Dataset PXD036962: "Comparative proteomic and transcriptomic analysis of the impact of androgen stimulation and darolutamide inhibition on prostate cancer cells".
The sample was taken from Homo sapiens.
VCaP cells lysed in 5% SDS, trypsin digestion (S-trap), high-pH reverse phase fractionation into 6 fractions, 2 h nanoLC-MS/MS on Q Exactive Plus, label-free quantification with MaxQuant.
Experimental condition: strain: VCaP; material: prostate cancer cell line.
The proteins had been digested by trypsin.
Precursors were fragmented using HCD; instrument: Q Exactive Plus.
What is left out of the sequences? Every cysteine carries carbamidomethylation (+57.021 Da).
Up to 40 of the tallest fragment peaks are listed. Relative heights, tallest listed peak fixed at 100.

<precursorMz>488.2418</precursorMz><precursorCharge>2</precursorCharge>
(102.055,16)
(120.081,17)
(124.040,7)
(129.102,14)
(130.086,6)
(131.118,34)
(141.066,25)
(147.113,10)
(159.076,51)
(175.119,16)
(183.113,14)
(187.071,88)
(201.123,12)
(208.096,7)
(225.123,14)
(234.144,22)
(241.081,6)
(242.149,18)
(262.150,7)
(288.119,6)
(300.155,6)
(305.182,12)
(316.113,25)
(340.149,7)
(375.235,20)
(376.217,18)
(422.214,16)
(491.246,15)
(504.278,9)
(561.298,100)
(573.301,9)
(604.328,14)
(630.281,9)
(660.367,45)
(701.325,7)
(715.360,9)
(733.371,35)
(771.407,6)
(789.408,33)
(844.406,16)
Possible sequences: {"GEEVGELSR": "very strong, 99%"}
PTMs: none
Molecular formula: C39H66N12O17
Calculated mass: 974.4669 Da
Mass error: +2.2 ppm
Share of listed intensity explained: 56%
Bonds covered: 7 of 8
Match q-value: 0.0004
From protein: 2',3'-cyclic-nucleotide 3'-phosphodiesterase (CNP, P09543)
Protein's organism: Homo sapiens
Residues the ladder does not order: G1-E2
Identified fragments: Imm-E (102.055), a2 (159.076), y1 (175.119), int LS-H2O (183.113), b2 (187.071), int LS (201.123), y2 (262.150), a3 (288.119), int GEL (300.155), b3 (316.113), y3 (375.235), y4 (504.278), y5 (561.298), y6 (660.367), y7 (789.408)